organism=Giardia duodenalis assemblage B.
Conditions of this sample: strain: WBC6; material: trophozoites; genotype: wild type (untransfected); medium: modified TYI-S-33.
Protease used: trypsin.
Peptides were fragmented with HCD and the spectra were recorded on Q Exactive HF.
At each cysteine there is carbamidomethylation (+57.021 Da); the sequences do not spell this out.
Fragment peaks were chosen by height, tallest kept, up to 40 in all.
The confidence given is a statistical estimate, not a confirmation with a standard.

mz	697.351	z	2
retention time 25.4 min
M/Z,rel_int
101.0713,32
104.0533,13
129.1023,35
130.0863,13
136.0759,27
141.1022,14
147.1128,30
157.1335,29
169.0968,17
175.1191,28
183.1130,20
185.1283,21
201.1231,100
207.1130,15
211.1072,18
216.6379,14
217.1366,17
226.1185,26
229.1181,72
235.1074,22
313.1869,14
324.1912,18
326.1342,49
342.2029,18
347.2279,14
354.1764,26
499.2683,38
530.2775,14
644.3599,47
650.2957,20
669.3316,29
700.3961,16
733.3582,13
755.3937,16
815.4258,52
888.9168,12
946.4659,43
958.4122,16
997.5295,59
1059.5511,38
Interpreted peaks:
101.0713	Q immonium
129.1023	y1-H2O
130.0863	y1-NH3
147.1128	y1
326.1342	b3
347.2279	y3
354.1764	int PQQ
499.2683	y9++
530.2775	y5-NH3
644.3599	y6
755.3937	y7-NH3
997.5295	y9
Top hit: (+42.01)-ADPAPQQPAELSK
Certainty: 90%
Elemental formula: C60H96N16O22
Share of listed intensity explained: 33%
Bonds covered: 5 of 12
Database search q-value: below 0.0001